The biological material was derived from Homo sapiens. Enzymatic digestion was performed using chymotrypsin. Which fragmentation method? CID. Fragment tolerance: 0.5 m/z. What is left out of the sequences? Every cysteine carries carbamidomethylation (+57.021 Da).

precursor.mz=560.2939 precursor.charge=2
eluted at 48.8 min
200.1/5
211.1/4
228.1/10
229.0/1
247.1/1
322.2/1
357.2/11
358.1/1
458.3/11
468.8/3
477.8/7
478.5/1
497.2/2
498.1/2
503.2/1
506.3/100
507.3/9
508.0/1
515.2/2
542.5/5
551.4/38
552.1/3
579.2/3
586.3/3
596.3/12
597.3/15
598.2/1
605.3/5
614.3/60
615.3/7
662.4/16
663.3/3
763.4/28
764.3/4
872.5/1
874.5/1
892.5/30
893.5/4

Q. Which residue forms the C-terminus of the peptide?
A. The residue is phenylalanine (F).

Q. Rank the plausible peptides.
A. NLETGVPSRF
Probability correct: 0.99

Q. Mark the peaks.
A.
506.3	y4
614.3	b6
551.4	precursor-H2O++
892.5	y8
763.4	y7
662.4	y6
597.3	b6-NH3
596.3	b6-H2O
458.3	b4
357.2	b3
228.1	b2
507.3	y4 iso1
615.3	b6 iso1
477.8	b9++
200.1	a2
605.3	y5
764.3	y7 iso1
893.5	y8 iso1
211.1	b2-NH3
663.3	y6 iso1
586.3	a6
515.2	b5
497.2	b5-H2O
874.5	y8-H2O
598.2	b6-NH3 iso1
358.1	b3 iso1
322.2	y2

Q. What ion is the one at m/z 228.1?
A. m/z 228.1 is due to b2, that is, the first 2 residues (NL), charge 1+.